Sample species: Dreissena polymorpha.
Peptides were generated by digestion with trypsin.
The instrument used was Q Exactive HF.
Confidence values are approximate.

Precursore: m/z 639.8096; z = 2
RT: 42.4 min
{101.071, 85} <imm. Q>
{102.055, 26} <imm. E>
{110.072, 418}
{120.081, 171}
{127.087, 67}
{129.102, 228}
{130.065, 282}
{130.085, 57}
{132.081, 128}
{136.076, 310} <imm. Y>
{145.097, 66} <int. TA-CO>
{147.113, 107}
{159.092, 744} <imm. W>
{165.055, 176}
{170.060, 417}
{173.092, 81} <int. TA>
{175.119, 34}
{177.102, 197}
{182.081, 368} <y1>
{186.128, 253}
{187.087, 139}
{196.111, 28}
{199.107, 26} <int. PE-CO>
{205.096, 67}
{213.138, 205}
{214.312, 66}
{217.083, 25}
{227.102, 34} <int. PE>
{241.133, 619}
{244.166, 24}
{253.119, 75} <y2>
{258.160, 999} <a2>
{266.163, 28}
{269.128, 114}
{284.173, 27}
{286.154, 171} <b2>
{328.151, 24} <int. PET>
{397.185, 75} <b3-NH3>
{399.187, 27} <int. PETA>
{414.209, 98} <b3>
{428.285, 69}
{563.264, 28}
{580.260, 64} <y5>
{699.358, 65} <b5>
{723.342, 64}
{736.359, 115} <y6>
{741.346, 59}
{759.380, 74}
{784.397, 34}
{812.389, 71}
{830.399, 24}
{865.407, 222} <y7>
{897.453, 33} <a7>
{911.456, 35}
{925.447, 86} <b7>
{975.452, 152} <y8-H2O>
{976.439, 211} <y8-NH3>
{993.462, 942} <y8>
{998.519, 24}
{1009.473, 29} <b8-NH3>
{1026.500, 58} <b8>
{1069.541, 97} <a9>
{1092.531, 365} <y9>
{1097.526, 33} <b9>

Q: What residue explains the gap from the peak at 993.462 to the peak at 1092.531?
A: The gap comes to 99.069. The residue that fits is valine (V), residue mass 99.068.

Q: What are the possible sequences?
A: WVQERPETAY [almost certain]

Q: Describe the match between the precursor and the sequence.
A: Theory gives m/z 639.8093; the error is then +0.5 ppm.